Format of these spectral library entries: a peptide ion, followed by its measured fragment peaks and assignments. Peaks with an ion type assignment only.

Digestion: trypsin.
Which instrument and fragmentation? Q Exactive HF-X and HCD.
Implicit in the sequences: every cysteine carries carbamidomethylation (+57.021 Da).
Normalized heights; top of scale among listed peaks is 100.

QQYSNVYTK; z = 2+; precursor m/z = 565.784
101.073=12 "a1+"
129.104=86 "y1-H2O+"
130.088=21 "y1-NH3+"
136.078=100 "imm Y"
147.115=49 "y1+"
202.085=4 "internal SN"
230.150=9 "y2-H2O+"
239.117=14 "b2-H2O+"
240.101=41 "b2-NH3+"
247.109=6 "internal YT-H2O"
248.164=36 "y2+"
257.125=9 "b2+"
265.120=5 "internal YT"
365.149=5 "internal YSN"
392.196=4 "a3+"
393.220=10 "y3-H2O+"
403.165=11 "b3-NH3+"
411.230=37 "y3+"
437.723=5 "y7++"
510.303=10 "y4+"
556.779=95 "prec-H2O++"
603.261=12 "b5-H2O+"
624.345=15 "y5+"
702.330=22 "b6-H2O+"
711.378=46 "y6+"
865.392=15 "b7-H2O+"
866.379=5 "b7-NH3+"
874.442=49 "y7+"
Posterior probability: 99%

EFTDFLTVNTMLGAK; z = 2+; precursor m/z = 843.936
120.083=40 "imm F"
129.104=9 "y1-H2O+"
130.088=6 "y1-NH3+"
147.115=18 "y1+"
199.075=3 "internal TD-H2O"
200.143=4 "y2-H2O+"
201.126=9 "y2-NH3+"
215.143=3 "internal LT"
217.085=16 "internal TD"
218.153=5 "y2+"
233.167=5 "internal FL-CO"
235.111=5 "internal DF-CO"
242.153=4 "internal LGA"
249.127=57 "a2+"
259.113=16 "b2-H2O+"
261.163=7 "internal FL"
263.106=6 "internal DF"
275.175=21 "y3+"
277.122=29 "b2+"
346.145=5 "internal FTD-H2O"
360.159=16 "b3-H2O+"
364.155=22 "internal FTD"
376.191=4 "internal DFL"
378.172=4 "b3+"
388.261=20 "y4+"
475.188=36 "b4-H2O+"
477.244=5 "internal TDFL"
493.199=15 "b4+"
519.305=11 "y5+"
588.835=5 "y11-H2O++"
612.271=9 "a5+"
620.357=11 "y6+"
622.257=12 "b5-H2O+"
640.268=10 "b5+"
717.367=6 "y7-NH3+"
734.396=42 "y7+"
753.359=6 "b6+"
833.464=41 "y8+"
836.393=4 "b7-H2O+"
917.481=6 "y9-NH3+"
934.515=100 "y9+"
1029.587=6 "y10-H2O+"
1047.600=55 "y10+"
1168.571=3 "b10+"
1194.666=22 "y11+"
1309.696=18 "y12+"
1410.740=14 "y13+"
Posterior probability: 99%

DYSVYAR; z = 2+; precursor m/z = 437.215
112.089=3 "imm R-NH3"
136.078=36 "imm Y"
157.110=2 "y1-H2O+"
158.094=11 "y1-NH3+"
159.115=5 "internal SV-CO"
175.121=100 "y1+"
187.110=3 "internal SV"
207.114=2 "internal YA-CO"
229.133=5 "y2-NH3+"
235.111=2 "internal YA"
235.148=18 "internal VY-CO"
246.159=8 "y2+"
251.106=96 "a2+"
263.143=13 "internal VY"
279.102=9 "b2+"
348.123=8 "b3-H2O+"
350.175=2 "internal YSV"
366.134=3 "b3+"
392.199=6 "y3-NH3+"
409.225=25 "y3+"
428.211=4 "prec-H2O++"
508.295=17 "y4+"
577.317=3 "y5-H2O+"
578.307=2 "y5-NH3+"
595.328=79 "y5+"
Posterior probability: 98%

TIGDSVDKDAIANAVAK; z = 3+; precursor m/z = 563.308
129.104=7 "y1-H2O+"
130.088=2 "y1-NH3+"
147.115=6 "y1+"
159.115=1 "y3++"
186.090=2 "internal AN"
187.147=100 "a2+"
197.131=1 "b2-H2O+"
200.142=2 "y2-H2O+"
215.142=14 "b2+"
218.153=12 "y2+"
242.081=1 "internal GDS-H2O"
244.132=2 "internal DK"
257.128=2 "internal ANA"
260.091=4 "internal GDS"
284.128=1 "internal DSV-H2O"
302.138=3 "internal DSV"
317.223=3 "y3+"
356.197=1 "internal ANAV"
359.162=2 "internal DKD"
388.263=2 "y4+"
500.801=2 "y10++"
502.303=4 "y5+"
558.313=3 "y11++"
573.343=11 "y6+"
607.849=1 "y12++"
651.365=8 "y13++"
686.434=4 "y7+"
708.874=3 "y14++"
728.385=4 "y15-H2O++"
737.391=51 "y15++"
757.467=5 "y8+"
793.934=2 "y16++"
872.497=8 "y9+"
1000.598=3 "y10+"
1002.493=1 "b10+"
1115.620=4 "y11+"
Posterior probability: 99%